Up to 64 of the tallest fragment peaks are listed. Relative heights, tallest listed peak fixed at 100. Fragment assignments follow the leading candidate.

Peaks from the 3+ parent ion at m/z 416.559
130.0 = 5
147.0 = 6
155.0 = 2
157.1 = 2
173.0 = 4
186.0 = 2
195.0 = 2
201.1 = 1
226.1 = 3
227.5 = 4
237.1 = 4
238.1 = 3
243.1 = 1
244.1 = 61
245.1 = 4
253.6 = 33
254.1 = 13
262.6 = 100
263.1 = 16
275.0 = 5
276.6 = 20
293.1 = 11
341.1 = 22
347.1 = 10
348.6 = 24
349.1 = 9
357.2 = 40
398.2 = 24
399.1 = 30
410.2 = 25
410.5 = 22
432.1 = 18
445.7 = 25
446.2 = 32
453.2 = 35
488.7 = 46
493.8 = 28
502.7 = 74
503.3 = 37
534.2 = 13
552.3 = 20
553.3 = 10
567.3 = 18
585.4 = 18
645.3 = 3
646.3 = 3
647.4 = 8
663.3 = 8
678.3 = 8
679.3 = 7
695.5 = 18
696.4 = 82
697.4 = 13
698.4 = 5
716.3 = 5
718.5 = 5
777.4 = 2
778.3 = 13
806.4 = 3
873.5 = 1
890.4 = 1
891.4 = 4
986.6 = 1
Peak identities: 696.4 is y(6)+, 502.7 is b(9)++, 244.1 is y(2)+, 357.2 is y(3)+, 453.2 is b(4)+, 446.2 is b(8)++, 493.8 is b(9)-H2O++, 398.2 is y(7)++, 348.6 is y(6)++, 410.5 is prec-H2O+++, 341.1 is b(6)++, 276.6 is b(5)++, 552.3 is b(5)+, 567.3 is y(5)+, 697.4 is y(6)+ isotope, 778.3 is b(7)+, 534.2 is b(5)-H2O+, 678.3 is y(6)-H2O+, 663.3 is b(6)-H2O+, 147.0 is y(1)+, 891.4 is b(8)+, 237.1 is b(2)+, 226.1 is y(2)-H2O+, 777.4 is y(7)-H2O+
Best match: VHSEVEN(-nh3)ILPK
ID confidence: moderate
Runners-up: nothing close
Measured neutral mass: 1246.655 Da

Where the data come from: Proteins were cut into peptides with trypsin. Mass spectrometer used: LTQ Orbitrap Elite. Expect fragment mass errors of up to 0.5 m/z.